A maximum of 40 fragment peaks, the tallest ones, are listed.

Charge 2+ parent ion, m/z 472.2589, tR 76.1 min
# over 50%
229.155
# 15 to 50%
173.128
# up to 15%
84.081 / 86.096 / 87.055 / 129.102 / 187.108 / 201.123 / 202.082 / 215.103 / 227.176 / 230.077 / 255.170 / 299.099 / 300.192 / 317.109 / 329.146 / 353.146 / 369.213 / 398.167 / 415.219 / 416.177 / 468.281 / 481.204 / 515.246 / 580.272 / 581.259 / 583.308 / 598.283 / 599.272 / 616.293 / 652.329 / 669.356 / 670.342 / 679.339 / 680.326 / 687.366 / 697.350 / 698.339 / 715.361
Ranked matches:
  SLVDNSVPL (confidence 0.99)
PTMs: none
Elemental formula: C41H70N10O15
Calculated mass: 942.5022 Da
Error: +1.1 ppm
Share of listed intensity explained: 83%
Bonds covered: 5 of 8
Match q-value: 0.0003
Protein: E3 ubiquitin-protein ligase RNF213 (RNF213, Q63HN8)
Identified fragments: 86.096 is imm(L/I), 87.055 is imm(N), 173.128 is a2, 187.108 is internal-SV, 201.123 is b2, 202.082 is internal-NS, 215.103 is internal-VD, 229.155 is y2, 230.077 is internal-DN, 299.099 is internal-DNS-H2O, 300.192 is b3, 317.109 is internal-DNS, 329.146 is internal-VDN, 415.219 is b4, 416.177 is internal-VDNS, 598.283 is b6-H2O, 599.272 is b6-NH3, 616.293 is b6, 687.366 is a7, 697.350 is b7-H2O, 698.339 is b7-NH3, 715.361 is b7

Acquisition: Sample: Homo sapiens. Recorded for this sample: run type: fraction series; strain: SK-N-MC expressing HLA-A*02:01; material: cells; health: Ewing sarcoma; treatment: interferon gamma; dose: 100 IU/mL; time: 24 h; extract: HLA class I peptides (bb7.2 immunoprecipitation); fraction: 9. No protease digestion was performed before the peptides were measured. Instrument: Orbitrap Fusion, HCD.